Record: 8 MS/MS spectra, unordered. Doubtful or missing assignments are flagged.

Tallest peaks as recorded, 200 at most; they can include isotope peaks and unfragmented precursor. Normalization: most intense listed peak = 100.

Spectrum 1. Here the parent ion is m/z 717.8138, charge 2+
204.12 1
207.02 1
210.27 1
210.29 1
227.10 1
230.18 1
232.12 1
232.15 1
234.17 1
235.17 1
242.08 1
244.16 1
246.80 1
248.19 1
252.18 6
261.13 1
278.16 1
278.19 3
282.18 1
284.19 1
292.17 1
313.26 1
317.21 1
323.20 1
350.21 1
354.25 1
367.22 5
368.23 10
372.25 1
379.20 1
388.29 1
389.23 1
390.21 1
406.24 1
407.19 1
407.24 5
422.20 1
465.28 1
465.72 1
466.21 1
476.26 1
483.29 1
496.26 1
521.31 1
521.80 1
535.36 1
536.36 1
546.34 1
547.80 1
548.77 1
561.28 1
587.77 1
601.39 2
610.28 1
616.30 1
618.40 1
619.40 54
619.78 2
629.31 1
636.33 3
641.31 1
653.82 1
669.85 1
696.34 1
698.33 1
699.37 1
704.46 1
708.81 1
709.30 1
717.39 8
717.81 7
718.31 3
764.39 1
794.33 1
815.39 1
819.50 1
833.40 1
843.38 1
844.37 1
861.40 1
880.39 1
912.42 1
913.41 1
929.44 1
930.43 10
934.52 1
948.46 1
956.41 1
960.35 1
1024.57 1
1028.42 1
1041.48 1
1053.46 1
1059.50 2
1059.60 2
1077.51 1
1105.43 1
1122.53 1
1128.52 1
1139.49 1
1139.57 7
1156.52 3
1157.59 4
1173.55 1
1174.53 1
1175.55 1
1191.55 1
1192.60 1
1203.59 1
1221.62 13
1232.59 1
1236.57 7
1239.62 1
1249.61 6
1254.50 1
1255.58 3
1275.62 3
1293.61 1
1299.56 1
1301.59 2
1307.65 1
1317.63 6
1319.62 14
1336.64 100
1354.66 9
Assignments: 407.24 y3, 794.33 y6, 1028.42 y8, 1319.62 y10, 278.16 b2, 641.31 b5, 698.33 b6, 861.40 b7, 1254.50 b10, 292.17 y2-H2O, 389.23 y3-H2O, 390.21 y3-NH3, 476.26 y4-H3PO4, 696.34 y6-H3PO4, 833.40 y7-H3PO4, 465.72 y8-H3PO4++, 1059.50 y9-H3PO4, 1221.62 y10-H3PO4, 1301.59 y10-H2O, 261.13 b2-NH3, 843.38 b7-H2O, 844.37 b7-NH3, 422.20 b7-H2O++, 930.43 b8-H3PO4, 1156.52 b10-H3PO4, 379.20 a3, 708.81 precursor-H2O++, 709.30 precursor-NH3++, 717.81 precursor++
Candidate sequences:
1. DR(+6)EPHGYS(ph)PER(+6) (99%)
Error: +0.2 ppm
Organism: Homo sapiens

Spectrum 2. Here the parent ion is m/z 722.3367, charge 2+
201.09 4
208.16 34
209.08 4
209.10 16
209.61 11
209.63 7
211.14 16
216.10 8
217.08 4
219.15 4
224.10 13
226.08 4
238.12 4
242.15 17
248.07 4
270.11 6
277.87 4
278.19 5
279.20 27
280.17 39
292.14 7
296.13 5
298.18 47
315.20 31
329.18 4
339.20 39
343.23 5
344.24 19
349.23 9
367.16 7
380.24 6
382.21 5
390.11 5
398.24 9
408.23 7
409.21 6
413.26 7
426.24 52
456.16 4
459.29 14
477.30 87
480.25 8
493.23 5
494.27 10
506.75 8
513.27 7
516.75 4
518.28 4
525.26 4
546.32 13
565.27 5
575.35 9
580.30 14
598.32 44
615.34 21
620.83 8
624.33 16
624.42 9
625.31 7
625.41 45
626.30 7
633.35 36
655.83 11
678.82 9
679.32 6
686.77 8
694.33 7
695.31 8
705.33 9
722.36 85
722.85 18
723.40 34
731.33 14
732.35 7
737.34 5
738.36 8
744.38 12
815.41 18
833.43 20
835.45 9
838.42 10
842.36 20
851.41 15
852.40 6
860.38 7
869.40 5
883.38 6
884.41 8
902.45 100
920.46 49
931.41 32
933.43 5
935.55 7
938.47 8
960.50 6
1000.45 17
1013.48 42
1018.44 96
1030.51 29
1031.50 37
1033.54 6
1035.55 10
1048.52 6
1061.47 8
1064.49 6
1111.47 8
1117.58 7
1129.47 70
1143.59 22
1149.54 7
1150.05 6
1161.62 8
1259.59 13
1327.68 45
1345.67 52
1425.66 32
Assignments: 208.16 y2, 279.20 y3, 380.24 y4, 477.30 y5, 731.33 y7, 931.41 y9, 1018.44 y10, 1259.59 y12, 678.82 y13++, 298.18 b3, 426.24 b4, 513.27 b5, 459.29 y5-H2O, 546.32 y6-H3PO4, 633.35 y7-H3PO4, 842.36 y8-H2O, 833.43 y9-H3PO4, 920.46 y10-H3PO4, 1048.52 y11-H3PO4, 1129.47 y11-NH3, 1161.62 y12-H3PO4, 280.17 b3-H2O, 408.23 b4-H2O, 409.21 b4-NH3, 869.40 b9-H3PO4, 398.24 a4, 201.09 AE internal, 211.14 PL internal, 216.10 QS internal, 217.08 ES internal, 242.15 LQ internal, 329.18 LQS internal, 339.20 PLQ internal
Candidate sequences:
1. SPLQSAESS(ph)PTAGK(+4) (75%)
2. SPLQSAES(ph)SPTAGK(+4) (25%)
The site of the modification is ambiguous.
Organism: Homo sapiens

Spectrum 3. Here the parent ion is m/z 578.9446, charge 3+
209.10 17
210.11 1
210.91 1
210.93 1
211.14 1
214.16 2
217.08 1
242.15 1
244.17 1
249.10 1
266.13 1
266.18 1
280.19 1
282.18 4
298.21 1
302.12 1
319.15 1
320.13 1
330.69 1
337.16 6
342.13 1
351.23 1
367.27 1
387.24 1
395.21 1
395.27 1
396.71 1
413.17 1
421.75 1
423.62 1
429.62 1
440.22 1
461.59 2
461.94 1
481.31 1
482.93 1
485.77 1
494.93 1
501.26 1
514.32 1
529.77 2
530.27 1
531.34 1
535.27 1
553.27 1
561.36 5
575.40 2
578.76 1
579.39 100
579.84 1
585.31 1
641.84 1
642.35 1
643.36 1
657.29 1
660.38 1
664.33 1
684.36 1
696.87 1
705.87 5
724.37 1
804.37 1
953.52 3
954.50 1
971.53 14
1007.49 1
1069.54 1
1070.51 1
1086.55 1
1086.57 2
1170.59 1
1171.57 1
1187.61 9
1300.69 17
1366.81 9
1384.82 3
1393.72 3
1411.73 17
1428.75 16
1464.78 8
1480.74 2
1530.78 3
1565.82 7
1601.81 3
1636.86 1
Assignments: 531.34 y4, 266.18 y4++, 660.38 y5, 330.69 y5++, 387.24 y6++, 209.10 b2, 337.16 b3, 514.32 y4-NH3, 643.36 y5-NH3, 421.75 y7-H3PO4++, 971.53 y8-H3PO4, 1086.55 y9-H3PO4, 1187.61 y10-H3PO4, 1300.69 y11-H3PO4, 1428.75 y12-H3PO4, 1565.82 y13-H3PO4, 319.15 b3-H2O, 320.13 b3-NH3, 214.16 QI-CO internal, 217.08 TD internal, 242.15 QI internal, 266.13 HQ internal, 210.11 b2 isotope
Candidate sequences:
1. AHQITDES(ph)LESTR(+6)R(+6) (90%)
2. AHQIT(ph)DESLESTR(+6)R(+6) (5%)
The site of the modification is ambiguous.
Error: -1.0 ppm
Organism: Homo sapiens

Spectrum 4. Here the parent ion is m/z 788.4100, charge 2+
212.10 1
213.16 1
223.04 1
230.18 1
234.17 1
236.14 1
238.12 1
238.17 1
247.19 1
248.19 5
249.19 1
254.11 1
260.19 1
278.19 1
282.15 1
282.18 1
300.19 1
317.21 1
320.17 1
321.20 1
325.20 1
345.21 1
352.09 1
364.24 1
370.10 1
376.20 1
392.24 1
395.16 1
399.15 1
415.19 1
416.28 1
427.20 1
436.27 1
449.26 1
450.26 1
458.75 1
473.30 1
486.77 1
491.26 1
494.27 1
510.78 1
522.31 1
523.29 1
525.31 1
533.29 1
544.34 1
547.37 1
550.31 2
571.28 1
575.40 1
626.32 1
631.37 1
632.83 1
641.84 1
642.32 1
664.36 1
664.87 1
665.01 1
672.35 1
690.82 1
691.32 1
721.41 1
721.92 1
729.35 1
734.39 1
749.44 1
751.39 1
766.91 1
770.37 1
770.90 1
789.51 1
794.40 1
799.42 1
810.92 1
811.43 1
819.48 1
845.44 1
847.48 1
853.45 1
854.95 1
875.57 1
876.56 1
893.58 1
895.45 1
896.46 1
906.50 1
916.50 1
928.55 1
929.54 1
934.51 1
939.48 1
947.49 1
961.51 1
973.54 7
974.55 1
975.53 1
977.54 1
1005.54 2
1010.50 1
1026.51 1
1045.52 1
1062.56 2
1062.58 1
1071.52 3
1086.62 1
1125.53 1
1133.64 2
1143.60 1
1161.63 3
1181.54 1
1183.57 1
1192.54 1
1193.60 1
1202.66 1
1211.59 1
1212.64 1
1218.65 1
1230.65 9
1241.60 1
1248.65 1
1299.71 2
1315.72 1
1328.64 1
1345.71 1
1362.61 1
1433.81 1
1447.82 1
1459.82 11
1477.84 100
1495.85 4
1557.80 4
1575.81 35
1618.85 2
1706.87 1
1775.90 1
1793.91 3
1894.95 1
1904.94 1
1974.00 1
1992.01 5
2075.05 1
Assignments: 248.19 y2, 415.19 y3, 571.28 y5, 642.32 y6, 729.35 y7, 1026.51 y10, 234.17 b2, 321.20 b3, 392.24 b4, 449.26 b5, 550.31 b6, 734.39 b8, 847.48 b9, 934.51 b10, 1005.54 b11, 1062.56 b12, 1161.63 b13, 1328.64 b14, 230.18 y2-H2O, 317.21 y3-H3PO4, 416.28 y4-H3PO4, 473.30 y5-H3PO4, 544.34 y6-H3PO4, 631.37 y7-H3PO4, 928.55 y10-H3PO4, 1086.62 y12-H3PO4, 1315.72 y15-H3PO4, 916.50 b10-H2O, 458.75 b10-H2O++, 494.27 b11-H2O++, 1230.65 b14-H3PO4, 664.36 b15-H3PO4++, 364.24 a4, 522.31 a6, 819.48 a9, 977.54 a11, 1133.64 a13, 1575.81 precursor, 249.19 y2 isotope
Candidate sequences:
1. R(+6)ASAGTPSLSAGVS(ph)PK(+4) (90%)
Error: -0.5 ppm
Organism: Homo sapiens

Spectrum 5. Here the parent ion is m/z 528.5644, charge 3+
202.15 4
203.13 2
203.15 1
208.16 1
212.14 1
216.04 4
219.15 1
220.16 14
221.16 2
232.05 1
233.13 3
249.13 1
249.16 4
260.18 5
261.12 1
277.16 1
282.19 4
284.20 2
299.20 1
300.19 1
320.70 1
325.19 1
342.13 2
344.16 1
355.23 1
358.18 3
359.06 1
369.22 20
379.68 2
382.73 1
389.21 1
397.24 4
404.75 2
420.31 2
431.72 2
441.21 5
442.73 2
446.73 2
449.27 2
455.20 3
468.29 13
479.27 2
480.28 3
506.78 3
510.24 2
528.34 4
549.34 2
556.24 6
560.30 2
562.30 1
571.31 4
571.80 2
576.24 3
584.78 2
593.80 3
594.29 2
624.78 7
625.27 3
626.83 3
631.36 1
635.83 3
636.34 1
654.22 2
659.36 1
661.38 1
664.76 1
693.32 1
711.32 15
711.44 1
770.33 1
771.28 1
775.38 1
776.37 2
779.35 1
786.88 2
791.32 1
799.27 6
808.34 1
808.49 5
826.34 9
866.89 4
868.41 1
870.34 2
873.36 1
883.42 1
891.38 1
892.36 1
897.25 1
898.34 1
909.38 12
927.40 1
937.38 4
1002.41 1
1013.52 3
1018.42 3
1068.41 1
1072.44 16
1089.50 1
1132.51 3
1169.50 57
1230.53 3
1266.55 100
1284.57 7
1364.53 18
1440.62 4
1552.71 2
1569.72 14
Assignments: 282.19 y2, 369.22 y3, 468.29 y4, 711.32 y5, 826.34 y6, 1364.53 y10, 220.16 b2, 379.68 b6++, 808.34 y6-H2O, 909.38 y7-H3PO4, 455.20 y7-H3PO4++, 1072.44 y8-H3PO4, 1169.50 y9-H3PO4, 1266.55 y10-H3PO4, 202.15 b2-H2O, 203.13 b2-NH3, 299.20 b3-H2O, 300.19 b3-NH3, 397.24 b4-NH3, 560.30 b5-NH3, 1018.42 b8-H3PO4, 233.13 PY-CO internal, 261.12 PY internal, 358.18 PPY internal, 359.06 DY(ph) internal, 654.22 PPYT(ph)D internal, 897.25 PPYT(ph)DY(ph) internal, 216.04 immonium Y(ph), 203.15 b2-H2O isotope, 221.16 b2 isotope
Candidate sequences:
1. SK(+4)PPYT(ph)DY(ph)VSTR(+6) (99%)
Error: -0.1 ppm
Organism: Homo sapiens

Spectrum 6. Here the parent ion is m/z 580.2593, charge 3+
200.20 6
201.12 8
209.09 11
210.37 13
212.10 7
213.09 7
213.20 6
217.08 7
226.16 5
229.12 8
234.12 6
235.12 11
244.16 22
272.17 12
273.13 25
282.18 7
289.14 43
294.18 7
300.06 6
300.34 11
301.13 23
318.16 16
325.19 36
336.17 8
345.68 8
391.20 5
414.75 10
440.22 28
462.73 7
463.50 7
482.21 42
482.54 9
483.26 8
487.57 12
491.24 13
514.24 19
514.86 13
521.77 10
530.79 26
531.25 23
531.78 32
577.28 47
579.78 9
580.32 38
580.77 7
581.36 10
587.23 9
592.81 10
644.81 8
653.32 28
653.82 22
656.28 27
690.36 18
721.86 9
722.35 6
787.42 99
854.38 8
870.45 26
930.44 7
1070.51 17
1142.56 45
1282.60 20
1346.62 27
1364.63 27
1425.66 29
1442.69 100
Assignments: 325.19 y3, 440.22 y4, 577.28 y5, 289.14 y5++, 690.36 y6, 345.68 y6++, 787.42 y7, 336.17 b3, 870.45 y8-H3PO4, 1142.56 y11-H3PO4, 653.32 y12-H3PO4++, 1442.69 y13-H3PO4, 318.16 b3-H2O, 854.38 b8-H3PO4, 235.12 PH internal, 301.13 HY internal, 653.82 y12-H3PO4++ isotope
Candidate sequences:
1. TPHYGSQT(ph)PLHDGSR(+6) (85%)
2. TPHYGS(ph)QTPLHDGSR(+6) (5%)
The site of the modification is ambiguous.
Error: -0.4 ppm
Organism: Homo sapiens

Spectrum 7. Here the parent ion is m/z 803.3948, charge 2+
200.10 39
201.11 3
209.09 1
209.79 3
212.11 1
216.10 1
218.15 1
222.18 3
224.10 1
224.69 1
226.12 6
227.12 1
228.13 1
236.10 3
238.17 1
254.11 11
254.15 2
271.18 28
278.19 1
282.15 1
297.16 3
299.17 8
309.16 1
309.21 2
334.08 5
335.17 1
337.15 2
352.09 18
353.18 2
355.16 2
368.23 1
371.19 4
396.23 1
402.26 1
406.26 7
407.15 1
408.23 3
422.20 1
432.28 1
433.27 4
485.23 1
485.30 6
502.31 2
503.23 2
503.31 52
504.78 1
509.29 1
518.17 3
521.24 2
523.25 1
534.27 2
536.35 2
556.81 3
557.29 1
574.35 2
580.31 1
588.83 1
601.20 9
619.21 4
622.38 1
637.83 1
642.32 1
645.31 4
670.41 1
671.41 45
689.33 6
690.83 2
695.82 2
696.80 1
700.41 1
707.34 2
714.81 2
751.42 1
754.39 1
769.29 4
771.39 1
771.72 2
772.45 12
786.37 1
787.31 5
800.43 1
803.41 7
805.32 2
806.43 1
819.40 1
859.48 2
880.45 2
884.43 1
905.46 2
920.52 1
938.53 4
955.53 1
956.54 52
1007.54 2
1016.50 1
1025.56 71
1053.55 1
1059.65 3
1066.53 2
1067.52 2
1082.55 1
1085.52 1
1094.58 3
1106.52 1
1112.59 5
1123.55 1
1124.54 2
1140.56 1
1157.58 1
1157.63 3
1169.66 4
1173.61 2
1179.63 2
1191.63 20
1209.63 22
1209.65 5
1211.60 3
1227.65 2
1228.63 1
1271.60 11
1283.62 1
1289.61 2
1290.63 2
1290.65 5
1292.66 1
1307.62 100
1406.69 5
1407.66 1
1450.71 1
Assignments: 222.18 y2, 309.21 y3, 406.26 y4, 503.31 y5, 574.35 y6, 671.41 y7, 772.45 y8, 859.48 y9, 956.54 y10, 1307.62 y13, 1406.69 y14, 200.10 b3, 299.17 b4, 485.30 y5-H2O, 938.53 y10-H2O, 1025.56 y11-H3PO4, 1112.59 y12-H3PO4, 1209.63 y13-H3PO4, 1289.61 y13-H2O, 645.31 y13-H2O++, 271.18 a4, 228.13 GAV internal, 282.15 PPS internal, 334.08 PSS(ph)-H2O internal, 352.09 PSS(ph) internal, 353.18 APPS internal, 201.11 b3 isotope
Candidate sequences:
1. AGAVPSS(ph)PSTPAPPSAK(+4) (98%)
Error: +0.1 ppm
Organism: Homo sapiens

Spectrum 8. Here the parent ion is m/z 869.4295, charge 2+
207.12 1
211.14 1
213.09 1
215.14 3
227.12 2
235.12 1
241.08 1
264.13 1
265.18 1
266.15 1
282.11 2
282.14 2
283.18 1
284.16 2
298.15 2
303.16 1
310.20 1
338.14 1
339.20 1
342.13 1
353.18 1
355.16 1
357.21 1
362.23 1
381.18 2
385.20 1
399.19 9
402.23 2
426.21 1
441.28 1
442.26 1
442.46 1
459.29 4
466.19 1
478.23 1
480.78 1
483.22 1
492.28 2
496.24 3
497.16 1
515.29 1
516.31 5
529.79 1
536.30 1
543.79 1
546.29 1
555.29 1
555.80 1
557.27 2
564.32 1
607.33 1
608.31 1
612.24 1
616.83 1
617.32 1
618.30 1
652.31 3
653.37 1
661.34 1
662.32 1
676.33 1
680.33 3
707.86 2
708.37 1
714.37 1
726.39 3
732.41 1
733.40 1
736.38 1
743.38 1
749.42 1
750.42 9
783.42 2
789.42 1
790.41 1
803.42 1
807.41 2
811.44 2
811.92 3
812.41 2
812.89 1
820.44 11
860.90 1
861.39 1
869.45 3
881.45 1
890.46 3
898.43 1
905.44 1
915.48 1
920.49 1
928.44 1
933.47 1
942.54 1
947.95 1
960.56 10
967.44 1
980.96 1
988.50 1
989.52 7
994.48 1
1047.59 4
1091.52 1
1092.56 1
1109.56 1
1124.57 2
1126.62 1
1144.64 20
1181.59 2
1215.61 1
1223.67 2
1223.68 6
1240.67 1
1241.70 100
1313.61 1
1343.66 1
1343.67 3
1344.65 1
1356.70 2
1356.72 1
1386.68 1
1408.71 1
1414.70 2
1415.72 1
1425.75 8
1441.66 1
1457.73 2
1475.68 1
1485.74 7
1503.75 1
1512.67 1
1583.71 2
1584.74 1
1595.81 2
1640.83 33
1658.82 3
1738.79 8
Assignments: 265.18 y2, 362.23 y3, 459.29 y4, 516.31 y5, 653.37 y6, 750.42 y7, 960.56 y9, 480.78 y9++, 1047.59 y10, 1144.64 y11, 1241.70 y12, 1356.72 y13, 215.14 b2, 497.16 b4, 441.28 y4-H2O, 442.26 y4-NH3, 733.40 y7-NH3, 515.29 y10-H2O++, 1223.68 y12-H2O, 1425.75 y14-H3PO4, 284.16 b3-H3PO4, 399.19 b4-H3PO4, 496.24 b5-H3PO4, 680.33 b7-H3PO4, 890.46 b9-H3PO4, 1124.57 b11-H3PO4, 1181.59 b12-H3PO4, 820.44 precursor-H3PO4++, 207.12 PH-CO internal, 211.14 PL internal, 213.09 DP internal, 235.12 PH internal, 264.13 PPS-H2O internal, 282.14 PPS internal, 492.28 PPSPL internal
Candidate sequences:
1. TLS(ph)DPPSPLPHGPPNK(+4) (95%)
2. T(ph)LSDPPSPLPHGPPNK(+4) (5%)
The site of the modification is ambiguous.
Error: +0.5 ppm
Organism: Homo sapiens

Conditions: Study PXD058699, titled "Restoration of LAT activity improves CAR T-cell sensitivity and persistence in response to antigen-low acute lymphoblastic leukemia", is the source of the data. Sample origin: Homo sapiens. Proteins were proteolysed with trypsin. Instrument = Q Exactive HF-X. Note that fragments of known charge are reported as if singly charged.